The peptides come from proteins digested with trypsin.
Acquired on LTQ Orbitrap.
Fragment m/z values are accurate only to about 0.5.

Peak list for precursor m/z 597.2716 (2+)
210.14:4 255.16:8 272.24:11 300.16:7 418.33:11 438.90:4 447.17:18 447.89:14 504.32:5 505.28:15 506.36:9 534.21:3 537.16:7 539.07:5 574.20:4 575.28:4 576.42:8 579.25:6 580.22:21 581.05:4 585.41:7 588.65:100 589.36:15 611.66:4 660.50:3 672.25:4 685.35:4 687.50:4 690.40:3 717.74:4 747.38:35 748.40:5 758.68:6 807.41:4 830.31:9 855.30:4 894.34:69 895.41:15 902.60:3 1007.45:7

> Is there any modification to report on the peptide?
Yes, it bears oxidation on M3.

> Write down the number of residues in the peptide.
A total of 11 residues.

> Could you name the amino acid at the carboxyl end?
Arginine, R.

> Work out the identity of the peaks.
y4	418.33
y5	505.28
y6	576.42
y7	690.40
y8	747.38
y9	894.34
y9^2	447.89
y10	1007.45
b2	300.16
b3	447.17
a2	272.24
precursor-18^2	588.65
y9+i	895.41

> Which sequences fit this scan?
WIM[+15.9949]GNASGGER
Confidence: confident
Runners-up: none

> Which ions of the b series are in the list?
b2 and b3.

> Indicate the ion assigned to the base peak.
The peak at m/z 588.65 is assigned to precursor-18^2, which represents the whole peptide after loss of water.

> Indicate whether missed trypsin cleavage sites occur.
No.

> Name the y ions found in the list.
y4, y5, y6, y7, y8, y9 and y10.